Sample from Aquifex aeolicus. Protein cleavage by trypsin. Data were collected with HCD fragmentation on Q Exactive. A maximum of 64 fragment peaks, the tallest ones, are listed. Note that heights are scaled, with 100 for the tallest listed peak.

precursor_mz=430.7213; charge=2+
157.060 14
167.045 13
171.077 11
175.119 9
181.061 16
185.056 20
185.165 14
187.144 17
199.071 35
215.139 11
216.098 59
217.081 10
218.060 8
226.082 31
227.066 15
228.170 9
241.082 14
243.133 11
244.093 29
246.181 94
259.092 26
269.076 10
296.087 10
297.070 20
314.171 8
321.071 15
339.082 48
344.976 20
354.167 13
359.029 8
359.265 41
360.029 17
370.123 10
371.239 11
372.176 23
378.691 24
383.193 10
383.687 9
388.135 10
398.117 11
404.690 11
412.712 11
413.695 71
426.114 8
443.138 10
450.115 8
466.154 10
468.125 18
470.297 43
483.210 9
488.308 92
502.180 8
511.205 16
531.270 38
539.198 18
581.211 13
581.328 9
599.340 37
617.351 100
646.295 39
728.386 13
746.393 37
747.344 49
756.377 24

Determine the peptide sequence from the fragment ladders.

Precursor m/z = 430.7213, charge = 2+, neutral mass = 859.428 Da.

y fragments, read from the C-terminus, starting with one water and one proton (19.018):
y2 246.181: +227.163 = a gap that fits K + V (order open)
y3 359.265: +113.084 = L/I
y4 488.308: +129.043 = E
y5 617.351: +129.043 = E
y6 746.393: +129.042 = E
How far from the last y ion to MH+? 114.04 = N

b ladder, starting at 1.007 for a proton, read from the N-terminus:
b2 244.093: +243.086 = a gap that fits D + Q, or E + N, or G + W (order open)
b4 502.180: +258.087 = possibly E + E
Going from the last b ion to the whole peptide (MH+ minus water): 340.24 = residues not identified by this step

What the steps support is NEEEL<gap 227.163>; they leave the rest open. L = Leu or Ile.

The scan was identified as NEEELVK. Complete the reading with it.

VK accounts for the 227.163 gap (calc. 227.163).
The whole peptide comes to 859.429 Da, against 859.428 measured.

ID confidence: confident
Assigned peaks: 215.139 -> int(EL-CO) | 216.098 -> a2 | 226.082 -> b2-H2O | 227.066 -> b2-NH3 | 228.170 -> y2-H2O | 241.082 -> int(EE-H2O) | 243.133 -> int(EL) | 244.093 -> b2 | 246.181 -> y2 | 259.092 -> int(EE) | 354.167 -> int(EEL-H2O) | 359.265 -> y3 | 370.123 -> int(EEE-H2O) | 372.176 -> int(EEL) | 388.135 -> int(EEE) | 470.297 -> y4-H2O | 488.308 -> y4 | 502.180 -> b4 | 599.340 -> y5-H2O | 617.351 -> y5 | 728.386 -> y6-H2O | 746.393 -> y6